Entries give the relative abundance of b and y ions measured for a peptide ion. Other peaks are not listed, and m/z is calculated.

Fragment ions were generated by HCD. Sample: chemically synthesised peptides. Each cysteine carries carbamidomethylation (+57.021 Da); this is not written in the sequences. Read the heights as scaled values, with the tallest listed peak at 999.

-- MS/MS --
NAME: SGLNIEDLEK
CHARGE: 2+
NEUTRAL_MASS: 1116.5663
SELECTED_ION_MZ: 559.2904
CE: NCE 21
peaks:
	145.06|110 "b2"
	147.11|150 "y1"
	258.14|360 "b3"
	276.16|80 "y2"
	372.19|300 "b4"
	389.24|40 "y3"
	430.72|70 "y7^2"
	485.27|240 "b5"
	487.26|529 "y8^2"
	504.27|170 "y4"
	515.77|80 "y9^2"
	614.31|40 "b6"
	633.31|949 "y5"
	729.34|40 "b7"
	746.39|549 "y6"
	842.43|40 "b8"
	860.44|999 "y7"
	971.47|60 "b9"
	973.52|130 "y8"
	1030.54|60 "y9"

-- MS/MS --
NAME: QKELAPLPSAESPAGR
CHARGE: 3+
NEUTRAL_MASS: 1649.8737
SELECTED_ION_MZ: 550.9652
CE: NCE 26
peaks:
	200.62|20 "y4^2"
	334.19|180 "b6^2"
	390.73|50 "b7^2"
	400.23|140 "y4"
	436.22|999 "y9^2"
	439.26|20 "b8^2"
	482.78|20 "b9^2"
	487.26|190 "y5"
	499.29|20 "b4"
	541.29|20 "y11^2"
	570.32|70 "b5"
	576.80|10 "y12^2"
	582.82|10 "b11^2"
	616.30|180 "y6"
	667.38|30 "b6"
	687.34|160 "y7"
	774.37|220 "y8"
	780.46|240 "b7"
	871.43|450 "y9"
	984.51|10 "y10"

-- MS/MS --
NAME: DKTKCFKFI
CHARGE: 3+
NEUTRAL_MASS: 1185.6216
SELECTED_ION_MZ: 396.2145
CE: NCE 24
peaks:
	132.10|509 "y1"
	237.14|40 "b4^2"
	244.13|210 "b2"
	279.17|220 "y2"
	317.15|110 "b5^2"
	345.18|130 "b3"
	357.69|190 "y5^2"
	390.69|30 "b6^2"
	407.27|130 "y3"
	421.73|90 "y6^2"
	454.74|619 "b7^2"
	472.26|999 "y7^2"
	473.27|170 "b4"
	528.27|869 "b8^2"
	536.30|180 "y8^2"
	554.33|140 "y4"
	633.30|20 "b5"
	714.36|170 "y5"
	780.37|70 "b6"
	842.46|20 "y6"
	908.47|40 "b7"

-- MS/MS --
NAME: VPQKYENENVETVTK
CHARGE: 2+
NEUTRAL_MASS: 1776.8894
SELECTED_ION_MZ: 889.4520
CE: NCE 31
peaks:
	147.11|150 "y1"
	197.13|190 "b2"
	248.16|430 "y2"
	325.19|120 "b3"
	347.23|150 "y3"
	448.28|280 "y4"
	453.28|170 "b4"
	551.76|40 "b9^2"
	577.32|150 "y5"
	601.30|50 "b10^2"
	616.35|80 "b5"
	665.82|50 "b11^2"
	676.39|50 "y6"
	716.34|60 "b12^2"
	727.36|390 "y12^2"
	745.39|120 "b6"
	790.43|100 "y7"
	791.39|90 "y13^2"
	839.92|999 "y14^2"
	919.47|70 "y8"
	988.47|70 "b8"
	1033.52|220 "y9"
	1102.52|110 "b9"
	1162.56|280 "y10"
	1201.58|70 "b10"
	1325.62|569 "y11"
	1330.63|60 "b11"
	1431.68|60 "b12"
	1453.72|290 "y12"
	1581.78|120 "y13"

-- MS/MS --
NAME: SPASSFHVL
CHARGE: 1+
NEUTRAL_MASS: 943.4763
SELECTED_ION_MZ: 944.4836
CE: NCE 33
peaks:
	185.09|80 "b2"
	231.17|40 "y2"
	256.13|240 "b3"
	343.16|130 "b4"
	368.23|539 "y3"
	430.19|90 "b5"
	515.30|80 "y4"
	577.26|190 "b6"
	602.33|70 "y5"
	689.36|130 "y6"
	714.32|999 "b7"
	760.40|60 "y7"
	813.39|529 "b8"
	857.45|70 "y8"

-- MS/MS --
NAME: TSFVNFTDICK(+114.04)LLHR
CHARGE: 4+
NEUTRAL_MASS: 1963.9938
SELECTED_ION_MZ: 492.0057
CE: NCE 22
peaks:
	175.12|20 "y1"
	189.09|190 "b2"
	312.18|50 "y2"
	336.16|60 "b3"
	351.87|20 "y7^3"
	390.21|30 "y8^3"
	390.75|10 "y5^2"
	423.90|90 "y9^3"
	425.26|40 "y3"
	435.22|70 "b4"
	470.76|160 "y6^2"
	472.92|70 "y10^3"
	510.93|20 "y11^3"
	527.30|180 "y7^2"
	538.35|10 "y4"
	543.96|50 "y12^3"
	549.27|180 "b5"
	584.82|999 "y8^2"
	592.98|220 "y13^3"
	621.99|40 "y14^3"
	635.34|659 "y9^2"
	696.34|100 "b6"
	708.87|200 "y10^2"
	765.90|340 "y11^2"
	815.43|80 "y12^2"
	912.41|20 "b8"
	940.51|10 "y6"

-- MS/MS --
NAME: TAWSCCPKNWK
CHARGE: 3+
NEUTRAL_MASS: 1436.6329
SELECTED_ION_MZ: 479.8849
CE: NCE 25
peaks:
	147.11|20 "y1"
	173.09|180 "b2"
	446.20|10 "b4"
	447.24|10 "y3"
	496.73|60 "y7^2"
	540.24|300 "y8^2"
	633.28|999 "y9^2"
	668.80|110 "y10^2"
	672.38|30 "y5"
	832.41|20 "y6"
	992.44|20 "y7"
	1079.48|20 "y8"